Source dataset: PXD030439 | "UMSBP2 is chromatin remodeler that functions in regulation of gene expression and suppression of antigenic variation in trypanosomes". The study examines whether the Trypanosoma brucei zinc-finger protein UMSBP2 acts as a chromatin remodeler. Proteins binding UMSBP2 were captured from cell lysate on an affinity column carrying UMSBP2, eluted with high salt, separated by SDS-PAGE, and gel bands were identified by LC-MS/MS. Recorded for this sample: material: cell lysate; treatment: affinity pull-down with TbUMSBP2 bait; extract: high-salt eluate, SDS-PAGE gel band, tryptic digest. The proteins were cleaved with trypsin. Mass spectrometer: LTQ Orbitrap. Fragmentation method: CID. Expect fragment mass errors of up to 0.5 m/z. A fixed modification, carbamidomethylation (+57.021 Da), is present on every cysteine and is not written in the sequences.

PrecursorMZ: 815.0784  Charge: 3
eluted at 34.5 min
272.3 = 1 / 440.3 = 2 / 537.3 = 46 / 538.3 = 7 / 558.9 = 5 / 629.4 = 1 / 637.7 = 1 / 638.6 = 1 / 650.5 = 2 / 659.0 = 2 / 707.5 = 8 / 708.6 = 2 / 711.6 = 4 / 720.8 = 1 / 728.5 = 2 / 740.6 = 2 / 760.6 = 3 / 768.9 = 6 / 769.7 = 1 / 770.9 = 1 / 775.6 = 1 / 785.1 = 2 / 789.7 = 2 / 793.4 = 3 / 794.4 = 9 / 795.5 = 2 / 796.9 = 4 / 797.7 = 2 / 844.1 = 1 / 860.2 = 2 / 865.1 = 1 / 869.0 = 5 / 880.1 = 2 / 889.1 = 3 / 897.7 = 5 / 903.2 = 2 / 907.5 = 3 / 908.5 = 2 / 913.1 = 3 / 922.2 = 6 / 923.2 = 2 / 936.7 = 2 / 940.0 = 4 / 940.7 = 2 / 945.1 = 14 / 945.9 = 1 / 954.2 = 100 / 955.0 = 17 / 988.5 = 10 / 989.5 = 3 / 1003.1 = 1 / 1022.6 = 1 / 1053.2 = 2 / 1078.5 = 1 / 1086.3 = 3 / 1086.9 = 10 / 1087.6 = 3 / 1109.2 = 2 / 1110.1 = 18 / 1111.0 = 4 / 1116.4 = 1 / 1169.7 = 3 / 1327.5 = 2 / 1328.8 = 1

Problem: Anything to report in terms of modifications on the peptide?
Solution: Yes. On the peptide: oxidation on M2.

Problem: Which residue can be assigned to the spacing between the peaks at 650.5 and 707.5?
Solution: The gap equals 57.0 and corresponds to glycine (G), which has a residue mass of 57.0.

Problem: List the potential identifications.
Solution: TM(ox)TKDCHLLGTFDLSGIPPAPR, 0.99

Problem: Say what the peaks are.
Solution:
* 954.2 = b17 2+
* 537.3 = y5
* 945.1 = b17-H2O 2+
* 1086.9 = b20 2+
* 794.4 = y8
* 707.5 = y7
* 538.3 = y5 iso1
* 897.7 = b16 2+
* 869.0 = b15 2+
* 711.6 = b12 2+
* 907.5 = y9
* 1169.7 = y11
* 650.5 = y6
* 708.6 = y7 iso1
* 795.5 = y8 iso1

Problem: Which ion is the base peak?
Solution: m/z 954.2: b17 2+, the first 17 residues (TMTKDCHLLGTFDLSGI), charge 2+.

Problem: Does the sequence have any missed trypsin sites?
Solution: 1, namely after K4.